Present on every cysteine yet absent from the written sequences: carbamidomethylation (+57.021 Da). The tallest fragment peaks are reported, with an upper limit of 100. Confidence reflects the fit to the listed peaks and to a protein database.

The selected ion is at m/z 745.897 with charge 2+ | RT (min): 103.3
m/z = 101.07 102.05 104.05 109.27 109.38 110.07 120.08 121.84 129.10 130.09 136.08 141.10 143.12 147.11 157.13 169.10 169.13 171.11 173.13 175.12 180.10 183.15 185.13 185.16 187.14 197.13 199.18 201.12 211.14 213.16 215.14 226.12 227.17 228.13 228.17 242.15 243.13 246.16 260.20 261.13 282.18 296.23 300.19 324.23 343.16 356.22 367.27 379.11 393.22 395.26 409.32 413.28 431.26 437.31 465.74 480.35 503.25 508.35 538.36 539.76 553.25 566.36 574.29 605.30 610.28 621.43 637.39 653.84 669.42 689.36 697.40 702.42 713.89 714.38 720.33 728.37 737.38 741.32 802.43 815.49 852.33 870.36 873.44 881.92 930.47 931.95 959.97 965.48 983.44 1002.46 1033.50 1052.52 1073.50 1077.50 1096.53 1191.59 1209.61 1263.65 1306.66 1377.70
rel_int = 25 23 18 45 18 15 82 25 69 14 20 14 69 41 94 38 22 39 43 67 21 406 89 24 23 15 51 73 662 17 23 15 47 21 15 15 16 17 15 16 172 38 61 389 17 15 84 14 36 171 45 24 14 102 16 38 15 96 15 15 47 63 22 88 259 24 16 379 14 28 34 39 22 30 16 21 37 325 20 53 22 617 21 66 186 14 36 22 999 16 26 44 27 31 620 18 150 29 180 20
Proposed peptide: IAPLIIEMGCFAR
Estimated confidence: 0.99
Lower-ranked matches: none
Elemental formula: C67H111N17O17S2 | Share of listed intensity explained: 79% | Backbone bonds with an ion: 12 of 12 | Precursor neutral mass: 1489.779 Da | Order not shown by the fragments: none
Fragment ions: 102.05: Imm-E; 104.05: Imm-M; 120.08: Imm-F; 141.10: AP-CO internal; 157.13: a2; 169.10: AP internal; 175.12: y1; 183.15: PL-CO internal; 185.13: b2; 199.18: LI-CO internal; 211.14: PL internal; 215.14: IE-CO internal; 227.17: LI internal; 243.13: IE internal; 246.16: y2; 282.18: b3; 324.23: PLI internal; 356.22: IIE internal; 367.27: a4; 393.22: y3; 395.26: b4; 437.31: PLII internal; 480.35: a5; 508.35: b5; 539.76: y9-H2O^2; 553.25: y4; 566.36: PLIIE internal; 605.30: y10^2; 610.28: y5; 621.43: b6; 653.84: y11^2; 689.36: y12^2; 697.40: PLIIEM internal; 737.38: parent-NH3^2; 741.32: y6; 870.36: y7; 983.44: y8; 1096.53: y9; 1191.59: y10-H2O; 1209.61: y10; 1306.66: y11; 1377.70: y12
Looks chimeric with: MKAEEQVADAISYDDAVAALK [z=3] - 147.11: y1; 260.20: y2; 802.43: y8; 1002.46: b9; 1052.52: y10; 1073.50: b10

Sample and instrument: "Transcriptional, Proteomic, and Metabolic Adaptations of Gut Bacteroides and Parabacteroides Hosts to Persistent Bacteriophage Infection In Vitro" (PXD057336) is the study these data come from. Proteolysis was carried out with trypsin. Spectra from Orbitrap Exploris 480, fragmentation method HCD.